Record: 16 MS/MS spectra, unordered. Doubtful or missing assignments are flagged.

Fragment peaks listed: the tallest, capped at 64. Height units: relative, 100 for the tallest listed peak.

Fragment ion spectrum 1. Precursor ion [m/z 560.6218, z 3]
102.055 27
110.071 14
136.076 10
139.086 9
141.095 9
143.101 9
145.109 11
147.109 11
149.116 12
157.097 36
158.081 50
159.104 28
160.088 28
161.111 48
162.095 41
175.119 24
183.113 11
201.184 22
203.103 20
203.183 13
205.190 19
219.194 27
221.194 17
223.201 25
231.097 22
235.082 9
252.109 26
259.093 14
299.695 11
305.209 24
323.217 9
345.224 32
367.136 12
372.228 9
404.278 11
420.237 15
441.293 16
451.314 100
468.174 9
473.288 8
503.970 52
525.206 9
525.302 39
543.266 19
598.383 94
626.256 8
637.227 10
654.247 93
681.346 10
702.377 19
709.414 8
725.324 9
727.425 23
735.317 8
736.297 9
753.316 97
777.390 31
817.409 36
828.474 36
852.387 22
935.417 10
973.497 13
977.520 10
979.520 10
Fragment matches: y(1) = 451.314 | y(2) = 598.383 | y(2)²⁺ = 299.695 | y(3) = 727.425 | y(4) = 828.474 | b(2) = 252.109 | b(3) = 367.136 | b(5) = 525.206 | b(6) = 654.247 | b(7) = 753.316 | b(8) = 852.387 | y(3)-H2O = 709.414 | b(2)-NH3 = 235.082 | b(6)-NH3 = 637.227 | b(7)-H2O = 735.317 | b(7)-NH3 = 736.297 | b(9)-H2O = 935.417 | a(6) = 626.256 | a(7) = 725.324 | immonium E = 102.055 | immonium H = 110.071
Peptide call: NHDTGEVVTEFK[iTRAQ8plex] (0.99)
Formula: C66[13C]7H114N19[15N]O25
Precursor mass error: -2.0 ppm
Precursor neutral mass: 1678.844 Da
Order not fixed by the main ion series: N1-H2, T4-G5

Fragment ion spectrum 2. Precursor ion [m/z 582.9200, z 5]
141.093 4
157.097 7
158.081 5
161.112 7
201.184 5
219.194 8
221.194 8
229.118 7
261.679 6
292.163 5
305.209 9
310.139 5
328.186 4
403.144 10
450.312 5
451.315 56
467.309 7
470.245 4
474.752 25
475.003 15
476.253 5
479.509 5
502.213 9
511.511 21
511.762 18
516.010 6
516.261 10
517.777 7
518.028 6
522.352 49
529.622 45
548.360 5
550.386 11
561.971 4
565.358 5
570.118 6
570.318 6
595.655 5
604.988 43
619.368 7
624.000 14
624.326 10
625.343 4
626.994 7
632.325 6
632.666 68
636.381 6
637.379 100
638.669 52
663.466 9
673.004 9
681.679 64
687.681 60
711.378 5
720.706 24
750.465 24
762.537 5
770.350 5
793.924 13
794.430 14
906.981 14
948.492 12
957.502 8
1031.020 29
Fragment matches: y(1) = 451.315 | y(2) = 522.352 | y(2)²⁺ = 261.679 | y(3) = 637.379 | y(4) = 750.465 | y(14)³⁺ = 632.325 | b(11)²⁺ = 793.924 | b(11)³⁺ = 529.622 | b(12)³⁺ = 561.971 | b(13)²⁺ = 906.981 | b(13)³⁺ = 604.988 | b(14)²⁺ = 957.502 | b(14)³⁺ = 638.669 | b(15)²⁺ = 1031.020 | b(15)³⁺ = 687.681 | b(16)³⁺ = 720.706 | y(3)-H2O = 619.368 | b(14)-H2O²⁺ = 948.492 | int(LD) = 229.118 | int(VLD) = 328.186 | b(11)²⁺+i = 794.430
Peptide call: [iTRAQ8plex]-LRENVVRDDANPETM[Oxidation]VLDAK[iTRAQ8plex] via the M+1 peak (0.99)
Formula: C109[13C]14H209N35[15N]2O41S
Precursor neutral mass: 2909.564 Da (M+1 peak)
Order not fixed by the main ion series: L1-V6, R7-N11

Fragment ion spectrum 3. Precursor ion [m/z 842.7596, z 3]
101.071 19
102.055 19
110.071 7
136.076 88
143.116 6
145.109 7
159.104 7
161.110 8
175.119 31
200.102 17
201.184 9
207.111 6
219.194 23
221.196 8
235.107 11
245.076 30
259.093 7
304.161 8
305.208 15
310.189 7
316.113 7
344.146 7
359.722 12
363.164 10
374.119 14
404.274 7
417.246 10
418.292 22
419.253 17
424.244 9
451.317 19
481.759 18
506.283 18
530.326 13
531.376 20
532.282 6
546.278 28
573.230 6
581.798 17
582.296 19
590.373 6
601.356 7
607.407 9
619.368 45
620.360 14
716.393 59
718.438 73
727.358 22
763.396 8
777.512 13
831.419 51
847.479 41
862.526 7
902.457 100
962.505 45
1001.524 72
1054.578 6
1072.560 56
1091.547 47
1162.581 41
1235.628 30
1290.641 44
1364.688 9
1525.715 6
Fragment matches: y(1) = 175.119 | y(2) = 304.161 | y(3) = 417.246 | y(4) = 530.326 | y(6) = 716.393 | y(7) = 831.419 | y(8) = 902.457 | y(9) = 1001.524 | y(10) = 1072.560 | y(11) = 1235.628 | b(1) = 419.253 | b(2) = 506.283 | b(3) = 619.368 | b(4) = 718.438 | b(5) = 847.479 | b(6) = 962.505 | b(7) = 1091.547 | b(8) = 1162.581 | b(9) = 1290.641 | b(3)-H2O = 601.356 | int(AQ) = 200.102 | int(YA-CO) = 207.111 | int(YA) = 235.107 | int(ED) = 245.076 | int(DEA) = 316.113 | int(VED) = 344.146 | int(AQY) = 363.164 | int(EDE) = 374.119 | immonium Q = 101.071 | immonium E = 102.055 | immonium Y = 136.076
Peptide call: [iTRAQ8plex]-NSLVEDEAQYAVADGELLER via the M+1 peak (0.99)
Formula: C101[13C]7H173N28[15N]O40
Precursor neutral mass: 2525.257 Da (M+1 peak)
Order not fixed by the main ion series: G15-E16

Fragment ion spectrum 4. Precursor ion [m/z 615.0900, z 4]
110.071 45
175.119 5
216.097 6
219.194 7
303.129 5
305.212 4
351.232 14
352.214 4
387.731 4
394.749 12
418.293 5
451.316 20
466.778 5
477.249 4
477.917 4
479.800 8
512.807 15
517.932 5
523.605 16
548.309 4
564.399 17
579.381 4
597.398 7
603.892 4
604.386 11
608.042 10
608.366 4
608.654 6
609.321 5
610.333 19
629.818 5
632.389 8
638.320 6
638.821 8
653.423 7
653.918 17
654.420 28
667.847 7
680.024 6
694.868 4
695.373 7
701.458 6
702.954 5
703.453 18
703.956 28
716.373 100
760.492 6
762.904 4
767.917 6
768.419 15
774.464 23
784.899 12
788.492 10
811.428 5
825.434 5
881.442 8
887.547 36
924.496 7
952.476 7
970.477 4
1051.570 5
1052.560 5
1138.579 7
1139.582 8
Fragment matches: y(1) = 175.119 | y(7)²⁺ = 466.778 | y(10)²⁺ = 610.333 | y(11)²⁺ = 667.847 | y(12)²⁺ = 716.373 | y(12)³⁺ = 477.917 | y(13)²⁺ = 784.899 | y(13)³⁺ = 523.605 | y(16)³⁺ = 608.654 | y(18)³⁺ = 680.024 | b(1) = 418.293 | b(3) = 632.389 | b(5) = 774.464 | b(6) = 887.547 | b(7)²⁺ = 512.807 | a(3) = 604.386 | immonium H = 110.071 | tag ion = 305.212
Peptide call: [iTRAQ8plex]-IVDAALHPDTGEFIPRPFR via the M+2 peak (0.99)
Formula: C106[13C]7H175N30[15N]O30
Precursor neutral mass: 2456.331 Da (M+2 peak)
Order not fixed by the main ion series: V2-D3, T10-E12, F13-F18

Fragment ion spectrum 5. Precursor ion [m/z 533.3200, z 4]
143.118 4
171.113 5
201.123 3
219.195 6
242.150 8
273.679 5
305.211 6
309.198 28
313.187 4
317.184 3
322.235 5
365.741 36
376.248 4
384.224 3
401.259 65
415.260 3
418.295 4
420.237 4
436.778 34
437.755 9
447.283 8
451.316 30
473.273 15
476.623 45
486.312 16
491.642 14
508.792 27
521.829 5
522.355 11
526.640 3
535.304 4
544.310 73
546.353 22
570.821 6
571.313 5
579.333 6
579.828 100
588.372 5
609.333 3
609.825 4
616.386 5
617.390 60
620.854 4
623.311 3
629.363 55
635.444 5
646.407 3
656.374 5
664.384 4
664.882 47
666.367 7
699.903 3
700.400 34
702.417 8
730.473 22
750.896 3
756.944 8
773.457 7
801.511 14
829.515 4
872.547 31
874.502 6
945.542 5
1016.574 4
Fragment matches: y(1) = 451.316 | y(2) = 588.372 | y(3) = 702.417 | y(4) = 773.457 | y(5) = 874.502 | y(5)²⁺ = 437.755 | y(6) = 945.542 | y(6)²⁺ = 473.273 | y(7) = 1016.574 | y(7)²⁺ = 508.792 | y(8)²⁺ = 544.310 | y(9)²⁺ = 579.828 | y(10)²⁺ = 629.363 | y(11)²⁺ = 664.882 | y(12)²⁺ = 700.400 | y(13)²⁺ = 756.944 | b(1) = 376.248 | b(2) = 447.283 | b(3) = 546.353 | b(4) = 617.390 | b(5) = 730.473 | b(6) = 801.511 | b(7) = 872.547 | y(8)-H2O²⁺ = 535.304 | y(9)-H2O²⁺ = 570.821 | y(9)-NH3²⁺ = 571.313 | y(10)-NH3²⁺ = 620.854 | y(11)-NH3²⁺ = 656.374 | int(AV-CO) = 143.118 | int(AV) = 171.113 | int(AVA) = 242.150 | int(AAVA) = 313.187 | tag ion = 305.211
Peptide call: [iTRAQ8plex]-AAVALAAVAAAATANHK[iTRAQ8plex] via the M+1 peak (0.99)
Formula: C80[13C]14H161N27[15N]2O26
Precursor neutral mass: 2129.251 Da (M+1 peak)
Order not fixed by the main ion series: none

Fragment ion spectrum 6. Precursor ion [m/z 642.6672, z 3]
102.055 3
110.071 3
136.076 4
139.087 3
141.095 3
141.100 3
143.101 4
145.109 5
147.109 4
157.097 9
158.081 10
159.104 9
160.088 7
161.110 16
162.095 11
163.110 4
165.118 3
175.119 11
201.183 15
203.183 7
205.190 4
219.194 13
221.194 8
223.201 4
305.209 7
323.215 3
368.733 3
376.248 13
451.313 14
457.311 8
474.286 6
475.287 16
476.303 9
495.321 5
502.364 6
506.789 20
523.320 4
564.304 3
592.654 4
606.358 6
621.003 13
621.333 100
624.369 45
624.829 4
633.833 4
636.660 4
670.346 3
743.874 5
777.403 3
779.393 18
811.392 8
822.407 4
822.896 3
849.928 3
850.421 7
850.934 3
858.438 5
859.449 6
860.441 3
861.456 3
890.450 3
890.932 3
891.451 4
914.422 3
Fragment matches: y(1) = 175.119 | y(3)²⁺ = 368.733 | y(5)²⁺ = 506.789 | y(6)²⁺ = 564.304 | b(1) = 376.248 | b(2) = 523.320 | b(3) = 670.346 | b(5) = 914.422 | b(3)-CH4SO = 606.358 | b(5)-CH4SO = 850.421 | a(2) = 495.321 | precursor-CH4SO³⁺ = 621.333 | precursor-H2O³⁺ = 636.660 | immonium E = 102.055
Peptide call: [iTRAQ8plex]-AFM[Oxidation]EDFQ[Deamidated]K[iTRAQ8plex]ER (0.75)
Precursor neutral mass: 1924.980 Da

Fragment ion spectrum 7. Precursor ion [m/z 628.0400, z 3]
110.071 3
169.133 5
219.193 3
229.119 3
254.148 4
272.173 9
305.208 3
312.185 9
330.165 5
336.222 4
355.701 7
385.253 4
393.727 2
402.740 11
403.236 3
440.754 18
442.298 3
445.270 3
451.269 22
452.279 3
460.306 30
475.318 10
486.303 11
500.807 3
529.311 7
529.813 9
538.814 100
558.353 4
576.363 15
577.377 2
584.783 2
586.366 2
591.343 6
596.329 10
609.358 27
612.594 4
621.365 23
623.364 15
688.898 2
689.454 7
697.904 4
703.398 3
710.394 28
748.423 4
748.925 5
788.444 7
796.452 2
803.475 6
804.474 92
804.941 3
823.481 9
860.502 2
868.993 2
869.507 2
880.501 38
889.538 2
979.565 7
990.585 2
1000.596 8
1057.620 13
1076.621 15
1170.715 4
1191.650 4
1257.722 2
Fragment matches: y(2) = 272.173 | y(3) = 385.253 | y(4) = 486.303 | y(5) = 623.364 | y(5)²⁺ = 312.185 | y(6) = 710.394 | y(6)²⁺ = 355.701 | y(7) = 823.481 | y(8) = 880.501 | y(8)²⁺ = 440.754 | y(9) = 979.565 | y(10) = 1076.621 | y(10)²⁺ = 538.814 | y(11) = 1191.650 | y(11)²⁺ = 596.329 | y(13)²⁺ = 703.398 | b(2) = 475.318 | b(3) = 576.363 | b(4) = 689.454 | b(5) = 804.474 | b(7) = 1000.596 | b(8) = 1057.620 | b(9) = 1170.715 | b(10) = 1257.722 | b(11)²⁺ = 697.904 | b(12)²⁺ = 748.423 | y(7)-H2O²⁺ = 403.236 | y(10)-H2O²⁺ = 529.813 | b(3)-H2O = 558.353 | b(11)-H2O²⁺ = 688.898 | precursor-H2O³⁺ = 621.365 | int(LD) = 229.119 | int(PVG) = 254.148 | int(TLD) = 330.165 | immonium H = 110.071 | b(12)²⁺+i = 748.925
Peptide call: [iTRAQ8plex]-GLTLDPVGLSHTLPR via the M+2 peak (0.99)
Formula: C77[13C]7H142N23[15N]O24
Precursor neutral mass: 1881.098 Da (M+2 peak)
Order not fixed by the main ion series: G1-L2, P14-R15

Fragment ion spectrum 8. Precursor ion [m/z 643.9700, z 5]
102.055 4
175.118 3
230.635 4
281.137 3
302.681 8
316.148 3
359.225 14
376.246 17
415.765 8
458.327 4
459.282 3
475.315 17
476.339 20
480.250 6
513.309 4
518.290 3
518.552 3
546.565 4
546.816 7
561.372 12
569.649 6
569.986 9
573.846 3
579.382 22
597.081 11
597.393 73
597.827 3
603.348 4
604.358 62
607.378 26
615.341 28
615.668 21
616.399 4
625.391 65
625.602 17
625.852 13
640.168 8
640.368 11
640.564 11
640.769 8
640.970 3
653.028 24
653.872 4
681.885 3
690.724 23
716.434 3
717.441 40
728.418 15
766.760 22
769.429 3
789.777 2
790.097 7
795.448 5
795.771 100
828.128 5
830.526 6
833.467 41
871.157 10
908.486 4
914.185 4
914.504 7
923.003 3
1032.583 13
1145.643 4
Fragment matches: y(1) = 175.118 | y(3)²⁺ = 230.635 | y(8)²⁺ = 480.250 | y(12)³⁺ = 569.649 | y(13)³⁺ = 615.341 | y(14)³⁺ = 653.028 | y(15)³⁺ = 690.724 | y(16)³⁺ = 728.418 | y(17)³⁺ = 766.760 | y(18)³⁺ = 795.771 | y(19)³⁺ = 833.467 | y(20)³⁺ = 871.157 | y(21)³⁺ = 914.185 | b(1) = 376.246 | b(2) = 475.315 | b(3) = 604.358 | b(4) = 717.441 | b(5) = 830.526 | b(7) = 1032.583 | precursor-H2O⁵⁺ = 640.168 | precursor-NH3⁵⁺ = 640.368 | int(LSD) = 316.148 | immonium E = 102.055 | y(12)³⁺+i = 569.986 | precursor-NH3⁵⁺+i = 640.564 | precursor-NH3⁵⁺+2i = 640.769 | precursor-NH3⁵⁺+3i = 640.970
Peptide call: [iTRAQ8plex]-AVEILSDILLHSK[iTRAQ8plex]LDEAAIDRER via the M+1 peak (0.99)
Formula: C127[13C]14H240N38[15N]2O44
Precursor neutral mass: 3214.814 Da (M+1 peak)
Order not fixed by the main ion series: S12-D15, E16-D20, R21-E22

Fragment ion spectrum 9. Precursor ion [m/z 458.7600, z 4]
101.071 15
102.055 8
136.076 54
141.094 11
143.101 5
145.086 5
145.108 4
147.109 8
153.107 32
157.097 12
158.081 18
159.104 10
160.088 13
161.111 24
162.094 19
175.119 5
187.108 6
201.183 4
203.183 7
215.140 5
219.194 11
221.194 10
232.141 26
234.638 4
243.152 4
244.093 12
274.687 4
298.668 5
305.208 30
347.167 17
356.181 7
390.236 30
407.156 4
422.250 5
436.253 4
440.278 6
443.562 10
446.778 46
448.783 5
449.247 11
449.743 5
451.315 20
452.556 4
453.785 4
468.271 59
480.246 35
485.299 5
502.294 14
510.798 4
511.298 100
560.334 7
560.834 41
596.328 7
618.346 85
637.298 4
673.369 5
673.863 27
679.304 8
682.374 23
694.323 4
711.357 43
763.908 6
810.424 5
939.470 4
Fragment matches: y(1) = 175.119 | y(2) = 232.141 | y(3) = 347.167 | y(4)²⁺ = 390.236 | y(5)²⁺ = 446.778 | y(6)²⁺ = 511.298 | y(7)²⁺ = 560.834 | y(8)²⁺ = 618.346 | y(9)²⁺ = 682.374 | b(1) = 468.271 | b(2) = 596.328 | b(3) = 711.357 | b(4) = 810.424 | b(5) = 939.470 | y(6)-H2O²⁺ = 502.294 | y(9)-H2O²⁺ = 673.369 | y(9)-NH3²⁺ = 673.863 | b(3)-NH3 = 694.323 | a(1) = 440.278 | int(QD) = 244.093 | immonium Q = 101.071 | immonium E = 102.055 | immonium Y = 136.076
Peptide call: [iTRAQ8plex]-YQDVEIK[iTRAQ8plex]N[Deamidated]GR via the M+1 peak (0.90)
Formula: C66[13C]14H131N21[15N]2O25
Precursor neutral mass: 1831.011 Da (M+1 peak)
Order not fixed by the main ion series: none

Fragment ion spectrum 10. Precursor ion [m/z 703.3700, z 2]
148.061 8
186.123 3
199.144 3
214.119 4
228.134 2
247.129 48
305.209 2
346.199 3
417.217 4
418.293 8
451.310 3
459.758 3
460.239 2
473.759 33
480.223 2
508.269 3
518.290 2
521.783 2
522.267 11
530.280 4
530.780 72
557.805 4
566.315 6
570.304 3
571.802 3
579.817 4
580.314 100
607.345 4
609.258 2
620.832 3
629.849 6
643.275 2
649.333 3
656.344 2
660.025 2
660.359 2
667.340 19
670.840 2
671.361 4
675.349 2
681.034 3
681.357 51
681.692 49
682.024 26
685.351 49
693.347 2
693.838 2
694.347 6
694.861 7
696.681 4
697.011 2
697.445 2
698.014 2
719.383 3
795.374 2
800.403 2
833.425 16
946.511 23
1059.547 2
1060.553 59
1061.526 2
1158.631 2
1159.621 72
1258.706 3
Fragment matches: y(1) = 148.061 | y(2) = 247.129 | y(3) = 346.199 | y(4) = 460.239 | b(1) = 418.293 | b(4) = 719.383 | b(5) = 833.425 | b(6) = 946.511 | b(7) = 1060.553 | b(8) = 1159.621 | b(9) = 1258.706 | precursor-NH3²⁺ = 694.861 | tag ion = 305.209
Peptide call: [iTRAQ8plex]-LGEDNINVVE (0.99)
Formula: C53[13C]7H100N15[15N]O22
Precursor mass error: -10.6 ppm
Precursor neutral mass: 1404.725 Da
Order not fixed by the main ion series: G2-D4

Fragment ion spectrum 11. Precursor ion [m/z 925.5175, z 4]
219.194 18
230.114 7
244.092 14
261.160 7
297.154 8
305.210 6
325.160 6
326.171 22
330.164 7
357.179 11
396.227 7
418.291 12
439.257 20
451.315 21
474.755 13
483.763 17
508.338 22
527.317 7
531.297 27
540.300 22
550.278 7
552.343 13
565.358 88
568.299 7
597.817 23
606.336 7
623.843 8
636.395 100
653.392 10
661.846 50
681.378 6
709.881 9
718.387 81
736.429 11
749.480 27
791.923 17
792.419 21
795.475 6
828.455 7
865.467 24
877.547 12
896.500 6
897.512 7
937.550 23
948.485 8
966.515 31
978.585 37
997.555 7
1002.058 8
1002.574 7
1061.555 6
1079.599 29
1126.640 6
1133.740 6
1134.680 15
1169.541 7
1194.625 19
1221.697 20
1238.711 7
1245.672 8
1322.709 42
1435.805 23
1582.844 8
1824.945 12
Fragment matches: y(1) = 451.315 | y(2) = 508.338 | y(3) = 565.358 | y(4) = 636.395 | y(5) = 749.480 | y(6) = 877.547 | y(7) = 978.585 | y(9) = 1134.680 | y(10) = 1221.697 | y(16)²⁺ = 937.550 | y(17)²⁺ = 1002.058 | b(1) = 418.291 | b(4) = 736.429 | b(5) = 865.467 | b(6) = 966.515 | b(7) = 1079.599 | b(8) = 1194.625 | b(9) = 1322.709 | b(11) = 1582.844 | b(13) = 1824.945 | int(TQ) = 230.114 | int(DQ) = 244.092 | int(LF) = 261.160 | int(EPV) = 326.171 | int(TID) = 330.164 | tag ion = 305.210
Peptide call: [iTRAQ8plex]-LGNFETIDQLFLEPVEILTSGVTQIAGGK[iTRAQ8plex] via the M+1 peak (0.99)
Formula: C154[13C]14H273N39[15N]2O51
Precursor neutral mass: 3698.041 Da (M+1 peak)
Order not fixed by the main ion series: G2-F4, L10-F11, P14-T19, G21-V22

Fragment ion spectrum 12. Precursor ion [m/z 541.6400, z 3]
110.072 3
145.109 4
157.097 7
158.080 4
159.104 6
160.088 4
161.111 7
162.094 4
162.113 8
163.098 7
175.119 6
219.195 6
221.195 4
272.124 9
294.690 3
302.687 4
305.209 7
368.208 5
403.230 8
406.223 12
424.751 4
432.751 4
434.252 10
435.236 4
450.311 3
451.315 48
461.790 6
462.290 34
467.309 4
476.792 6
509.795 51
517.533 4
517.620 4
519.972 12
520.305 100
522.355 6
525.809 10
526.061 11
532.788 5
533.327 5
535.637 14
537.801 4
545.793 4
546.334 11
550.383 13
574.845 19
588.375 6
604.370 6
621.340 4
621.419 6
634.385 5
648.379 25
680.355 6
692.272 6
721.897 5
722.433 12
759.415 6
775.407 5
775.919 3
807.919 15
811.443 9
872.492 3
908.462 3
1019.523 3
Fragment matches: y(1) = 451.315 | y(2) = 588.375 | y(2)²⁺ = 294.690 | y(3)²⁺ = 368.208 | y(4)²⁺ = 424.751 | y(6)²⁺ = 545.793 | b(1) = 434.252 | b(2) = 533.327 | b(4) = 775.407 | precursor-CH4SO³⁺ = 520.305 | precursor-H2O³⁺ = 535.637 | immonium H = 110.072 | tag ion = 305.209
Peptide call: [iTRAQ8plex]-EVP[Oxidation]EIM[Oxidation]HK[iTRAQ8plex] (0.30) or [iTRAQ8plex]-EVPEIM[Oxidation]H[Oxidation]K[iTRAQ8plex] (0.25)
Precursor neutral mass: 1621.898 Da

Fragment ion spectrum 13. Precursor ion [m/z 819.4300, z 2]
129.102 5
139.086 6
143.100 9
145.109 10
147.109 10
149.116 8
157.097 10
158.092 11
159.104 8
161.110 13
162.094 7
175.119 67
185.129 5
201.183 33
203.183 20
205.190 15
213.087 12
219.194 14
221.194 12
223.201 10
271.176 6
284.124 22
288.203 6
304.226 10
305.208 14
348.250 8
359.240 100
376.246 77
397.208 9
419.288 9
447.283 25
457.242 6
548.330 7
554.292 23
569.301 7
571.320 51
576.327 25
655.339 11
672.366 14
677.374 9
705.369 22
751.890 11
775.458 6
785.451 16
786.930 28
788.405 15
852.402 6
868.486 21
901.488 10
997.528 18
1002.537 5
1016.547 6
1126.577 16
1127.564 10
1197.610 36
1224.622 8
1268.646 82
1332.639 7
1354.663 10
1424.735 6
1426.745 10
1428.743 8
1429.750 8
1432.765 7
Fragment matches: y(1) = 175.119 | y(2) = 288.203 | y(3) = 359.240 | y(5) = 571.320 | y(6) = 672.366 | y(7) = 785.451 | b(1) = 376.246 | b(2) = 447.283 | b(3) = 576.327 | b(4) = 705.369 | b(5) = 852.402 | y(1)-NH3 = 158.092 | y(2)-NH3 = 271.176 | y(4)-NH3 = 457.242 | y(5)-NH3 = 554.292 | y(6)-NH3 = 655.339 | y(8)-CH4SO = 868.486 | y(9)-CH4SO = 997.528 | y(10)-CH4SO = 1126.577 | y(11)-CH4SO = 1197.610 | b(5)-CH4SO = 788.405 | b(6)-CH4SO = 901.488 | b(7)-CH4SO = 1002.537 | a(1) = 348.250 | a(2) = 419.288 | a(3) = 548.330 | a(4) = 677.374 | precursor-CH4SO²⁺ = 786.930 | int(AL) = 185.129 | int(PD) = 213.087 | int(PDA) = 284.124 | int(PDAL) = 397.208
Peptide call: [iTRAQ8plex]-AAEEM[Oxidation]LTPDALR via the M+1 peak (0.99)
Formula: C62[13C]7H117N18[15N]O24S
Precursor neutral mass: 1636.845 Da (M+1 peak)
Order not fixed by the main ion series: P8-D9

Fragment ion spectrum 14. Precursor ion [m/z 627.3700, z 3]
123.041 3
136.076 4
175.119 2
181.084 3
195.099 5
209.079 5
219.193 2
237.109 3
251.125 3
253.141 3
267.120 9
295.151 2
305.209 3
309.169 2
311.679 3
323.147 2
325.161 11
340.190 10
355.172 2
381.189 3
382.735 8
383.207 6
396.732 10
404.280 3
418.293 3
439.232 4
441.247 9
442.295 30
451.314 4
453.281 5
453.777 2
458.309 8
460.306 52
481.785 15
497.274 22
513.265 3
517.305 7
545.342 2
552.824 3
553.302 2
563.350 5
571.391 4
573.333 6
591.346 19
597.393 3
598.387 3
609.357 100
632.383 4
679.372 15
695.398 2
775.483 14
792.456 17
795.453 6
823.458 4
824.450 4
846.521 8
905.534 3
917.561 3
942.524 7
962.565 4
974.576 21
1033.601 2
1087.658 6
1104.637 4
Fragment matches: y(1) = 175.119 | y(4) = 458.309 | y(5) = 571.391 | y(7) = 775.483 | y(8) = 846.521 | y(9) = 917.561 | y(10) = 974.576 | y(11) = 1087.658 | b(1) = 404.280 | b(4) = 679.372 | b(5) = 792.456 | b(6) = 905.534 | b(7) = 962.565 | b(8) = 1033.601 | b(9) = 1104.637
Peptide call: [iTRAQ8plex]-VAM[Oxidation]GLIGAAFGIGLLR via the M+1 peak (0.99)
Formula: C79[13C]7H147N22[15N]O21S
Precursor neutral mass: 1879.088 Da (M+1 peak)
Order not fixed by the main ion series: A2-G4, F10-G11, G13-L15

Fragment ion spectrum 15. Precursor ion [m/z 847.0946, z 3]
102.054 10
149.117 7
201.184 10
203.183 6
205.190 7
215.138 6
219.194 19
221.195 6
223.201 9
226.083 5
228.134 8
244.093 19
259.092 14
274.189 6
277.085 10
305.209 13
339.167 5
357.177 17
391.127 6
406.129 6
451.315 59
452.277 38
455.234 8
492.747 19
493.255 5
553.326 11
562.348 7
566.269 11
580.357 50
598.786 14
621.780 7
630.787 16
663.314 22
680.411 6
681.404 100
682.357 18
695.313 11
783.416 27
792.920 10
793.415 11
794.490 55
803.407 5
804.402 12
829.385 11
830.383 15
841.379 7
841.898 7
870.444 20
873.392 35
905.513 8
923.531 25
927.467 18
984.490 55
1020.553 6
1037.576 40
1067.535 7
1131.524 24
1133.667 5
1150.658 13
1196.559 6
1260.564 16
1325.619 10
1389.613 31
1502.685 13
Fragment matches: y(1) = 451.315 | y(2) = 580.357 | y(3) = 681.404 | y(4) = 794.490 | y(5) = 923.531 | y(6) = 1037.576 | y(7) = 1150.658 | b(1) = 452.277 | b(2) = 553.326 | b(4) = 783.416 | b(5) = 870.444 | b(6) = 927.467 | b(7) = 984.490 | b(8) = 1131.524 | b(9) = 1260.564 | b(10) = 1389.613 | b(11) = 1502.685 | y(2)-H2O = 562.348 | y(5)-H2O = 905.513 | y(6)-NH3 = 1020.553 | int(LT) = 215.138 | int(NE-H2O) = 226.083 | int(LN) = 228.134 | int(NE) = 244.093 | int(EE) = 259.092 | int(M[Oxidation]E) = 277.085 | int(ELN-H2O) = 339.167 | int(ELN) = 357.177 | int(GGM[Oxidation]E) = 391.127 | int(M[Oxidation]EE) = 406.129 | immonium E = 102.054 | tag ion = 305.209
Peptide call: [iTRAQ8plex]-FTETSGGM[Oxidation]EELNELTEK[iTRAQ8plex] (0.99)
Formula: C94[13C]14H175N25[15N]2O40S
Precursor mass error: -0.0 ppm
Precursor neutral mass: 2538.262 Da
Order not fixed by the main ion series: E3-T4

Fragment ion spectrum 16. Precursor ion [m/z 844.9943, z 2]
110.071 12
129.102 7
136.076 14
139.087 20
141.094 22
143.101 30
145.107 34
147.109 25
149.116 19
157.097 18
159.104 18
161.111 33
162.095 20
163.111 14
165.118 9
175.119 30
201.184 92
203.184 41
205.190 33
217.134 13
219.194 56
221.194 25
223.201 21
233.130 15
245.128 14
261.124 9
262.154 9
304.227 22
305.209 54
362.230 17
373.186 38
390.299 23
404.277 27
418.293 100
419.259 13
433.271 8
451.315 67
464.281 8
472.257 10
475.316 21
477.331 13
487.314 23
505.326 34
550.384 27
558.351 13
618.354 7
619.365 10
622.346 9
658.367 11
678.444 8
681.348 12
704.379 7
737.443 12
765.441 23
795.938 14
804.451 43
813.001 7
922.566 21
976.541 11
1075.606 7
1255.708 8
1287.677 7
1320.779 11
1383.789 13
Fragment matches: y(1) = 451.315 | y(2) = 550.384 | b(1) = 418.293 | b(2) = 475.316 | b(3) = 622.346 | b(3)-CH4SO = 558.351 | b(5)-H2O = 804.451 | b(7)-CH4SO = 1075.606 | a(1) = 390.299 | tag ion = 305.209
Peptide call: [iTRAQ8plex]-IGM[Oxidation]VTW[Dioxidation]VVK[iTRAQ8plex] (0.85)
Formula: C63[13C]14H129N17[15N]2O20S
Precursor mass error: -3.1 ppm
Precursor neutral mass: 1687.974 Da
Order not fixed by the main ion series: V4-V7

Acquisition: Species: Phaeodactylum tricornutum. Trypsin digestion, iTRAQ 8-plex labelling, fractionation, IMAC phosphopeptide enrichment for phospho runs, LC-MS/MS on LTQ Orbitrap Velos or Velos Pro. Protease for the digest: trypsin. The experiment used LTQ Orbitrap Velos as its mass spectrometer.